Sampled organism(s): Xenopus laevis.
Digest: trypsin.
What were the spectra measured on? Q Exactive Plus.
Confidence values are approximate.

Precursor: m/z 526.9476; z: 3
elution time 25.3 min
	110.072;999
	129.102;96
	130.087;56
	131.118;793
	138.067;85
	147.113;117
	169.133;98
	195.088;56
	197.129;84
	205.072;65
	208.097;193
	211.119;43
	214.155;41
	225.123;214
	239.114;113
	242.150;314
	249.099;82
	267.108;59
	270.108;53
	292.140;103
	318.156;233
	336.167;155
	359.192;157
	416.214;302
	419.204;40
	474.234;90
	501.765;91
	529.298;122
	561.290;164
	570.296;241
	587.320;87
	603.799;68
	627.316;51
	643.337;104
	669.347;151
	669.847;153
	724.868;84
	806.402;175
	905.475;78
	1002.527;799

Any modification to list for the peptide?
Nope.

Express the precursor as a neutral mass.
Neutral mass: 1577.821 Da; formula: (m/z − 1.00728) × 3.

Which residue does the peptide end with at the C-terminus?
That is lysine (K).

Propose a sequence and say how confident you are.
- LQPTHPVYNIGPDK - 99%

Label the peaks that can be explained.
147.11 y1 +K, 359.19 y3 +PD, 416.21 y4 +G, 529.30 y5 +I, 643.34 y6 +N, 806.40 y7 +Y, 905.48 y8 +V, 1002.53 y9 +P, 501.77 y9²⁺, 570.30 y10²⁺ +H, 669.35 y12²⁺ +PT, 242.15 b2 +LQ, 129.10 y1-H2O, 130.09 y1-NH3, 561.29 y10-H2O²⁺, 724.87 y13-NH3²⁺, 225.12 b2-NH3, 214.16 a2, 169.13 int(PV-CO), 197.13 int(PV), 211.12 int(TH-CO), 239.11 int(TH), 270.11 int(GPD), 318.16 int(PTH-H2O), 336.17 int(PTH), 474.23 int(PVYN), 587.32 int(PVYNI), 110.07 imm H, 669.85 y12²⁺ 13C

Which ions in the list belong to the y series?
y1, y3, y4, y5, y6, y7, y8, y9, y10 and y12.

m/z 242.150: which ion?
Peak at m/z 242.150, assigned b2: the first 2 residues (LQ), charge 1+.